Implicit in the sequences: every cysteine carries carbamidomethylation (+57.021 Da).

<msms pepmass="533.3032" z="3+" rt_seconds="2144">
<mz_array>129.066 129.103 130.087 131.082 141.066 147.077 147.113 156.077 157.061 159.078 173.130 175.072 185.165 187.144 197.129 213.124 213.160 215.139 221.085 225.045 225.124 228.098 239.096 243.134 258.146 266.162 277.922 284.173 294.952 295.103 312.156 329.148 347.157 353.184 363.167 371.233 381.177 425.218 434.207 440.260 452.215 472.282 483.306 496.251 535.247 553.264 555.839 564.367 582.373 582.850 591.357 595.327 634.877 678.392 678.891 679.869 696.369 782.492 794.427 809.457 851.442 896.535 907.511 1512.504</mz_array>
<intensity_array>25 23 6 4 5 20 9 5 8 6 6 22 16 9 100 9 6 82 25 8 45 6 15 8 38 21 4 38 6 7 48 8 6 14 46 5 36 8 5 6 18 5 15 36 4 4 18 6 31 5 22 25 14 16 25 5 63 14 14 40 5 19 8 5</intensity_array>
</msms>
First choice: ELSSATLNSIVAKHK
Probability correct: 99%
Elemental formula: C69H120N20O23; Matched intensity: 40%; Source protein: E3 ubiquitin-protein ligase MYLIP (MYLIP, Q8WY64); Protein positions: 147-161; Measured neutral mass: 1596.888 Da; Order not shown by the fragments: E1-L2, T6-L7, S9-I10, A12-K13
Peak annotations:
y1-H2O 129.103
y1-NH3 130.087
y1 147.113
a2 215.139
b2-H2O 225.124
b2 243.134
y2-H2O 266.162
y2 284.173
b3-H2O 312.156
internal SSAT 347.157
internal SIVA 371.233
y8-NH3++ 440.260
y4 483.306
y10++ 555.839
y5 582.373
y11++ 591.357
y12++ 634.877
y13++ 678.392
y13++ 13C 678.891
y7 782.492
y8 896.535

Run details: The material is from Homo sapiens. Proteins were digested with trypsin. Spectra were acquired by HCD fragmentation.